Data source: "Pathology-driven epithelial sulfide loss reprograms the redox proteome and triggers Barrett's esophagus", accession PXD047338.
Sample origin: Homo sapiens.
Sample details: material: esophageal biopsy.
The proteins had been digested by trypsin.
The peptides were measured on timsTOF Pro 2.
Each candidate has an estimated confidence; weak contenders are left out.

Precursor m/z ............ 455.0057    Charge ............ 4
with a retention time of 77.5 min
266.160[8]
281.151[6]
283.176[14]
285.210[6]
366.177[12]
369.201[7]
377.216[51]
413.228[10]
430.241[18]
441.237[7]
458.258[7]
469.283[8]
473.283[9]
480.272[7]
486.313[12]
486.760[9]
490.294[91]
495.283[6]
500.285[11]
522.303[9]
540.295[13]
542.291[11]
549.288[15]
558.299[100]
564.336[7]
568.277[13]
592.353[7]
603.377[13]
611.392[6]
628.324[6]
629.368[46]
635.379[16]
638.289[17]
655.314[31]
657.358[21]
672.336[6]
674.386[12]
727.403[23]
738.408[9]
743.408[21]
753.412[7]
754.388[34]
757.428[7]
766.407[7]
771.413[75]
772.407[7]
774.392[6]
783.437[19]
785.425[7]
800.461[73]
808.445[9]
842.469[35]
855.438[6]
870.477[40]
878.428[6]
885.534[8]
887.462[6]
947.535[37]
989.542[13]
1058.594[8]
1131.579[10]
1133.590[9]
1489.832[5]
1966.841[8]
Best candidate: RKGTDVNVFNT[Dehydrated]ILTTR (good)
Chemical formula: C79H133N25O24; Precursor mass error: -1.0 ppm; Backbone bonds with an ion: 10 of 15; Protein's organism: Homo sapiens; Measured neutral mass: 1815.994 Da; Residues whose order the peaks leave open: R1-G3, T4-D5, T14-R16
Fragment matches:
ion	m/z
b5	558.299
y4	490.294
b7	771.413
y7	800.461
y3	377.216
a6	629.368
b8	870.477
y8	947.535
b7-NH3	754.388
b6	657.358
y7-NH3	783.437
b5-H2O	540.295
y5	603.377
b10	1131.579
y13(2+)	738.408
b7-H2O	753.412